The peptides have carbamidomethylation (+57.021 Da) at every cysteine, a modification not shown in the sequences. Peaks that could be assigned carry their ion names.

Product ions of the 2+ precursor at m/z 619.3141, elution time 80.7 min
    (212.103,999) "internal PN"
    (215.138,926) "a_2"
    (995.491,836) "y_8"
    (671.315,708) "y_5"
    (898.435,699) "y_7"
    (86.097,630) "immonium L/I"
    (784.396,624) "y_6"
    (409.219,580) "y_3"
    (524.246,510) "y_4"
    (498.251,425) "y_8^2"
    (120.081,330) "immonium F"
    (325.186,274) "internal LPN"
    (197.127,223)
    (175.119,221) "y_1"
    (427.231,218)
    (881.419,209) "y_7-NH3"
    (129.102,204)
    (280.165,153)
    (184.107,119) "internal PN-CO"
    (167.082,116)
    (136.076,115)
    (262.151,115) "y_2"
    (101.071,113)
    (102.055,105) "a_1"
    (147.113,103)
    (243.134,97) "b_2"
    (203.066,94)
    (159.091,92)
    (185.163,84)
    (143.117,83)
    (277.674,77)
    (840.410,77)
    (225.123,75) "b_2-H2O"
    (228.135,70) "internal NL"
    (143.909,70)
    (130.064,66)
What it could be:
- ELPNLFDFSR | 99%
Modifications: none
Calculated mass: 1236.6139 Da
Matched intensity: 82%
Bonds covered: 8 of 9
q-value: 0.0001
Organism: Aspergillus brasiliensis
Residues whose order the peaks leave open: E1-L2

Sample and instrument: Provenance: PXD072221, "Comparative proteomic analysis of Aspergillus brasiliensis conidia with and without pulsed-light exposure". The biological material was derived from Aspergillus brasiliensis CBS 101740. Digestion protease: trypsin. The mass spectrometer was Q Exactive HF.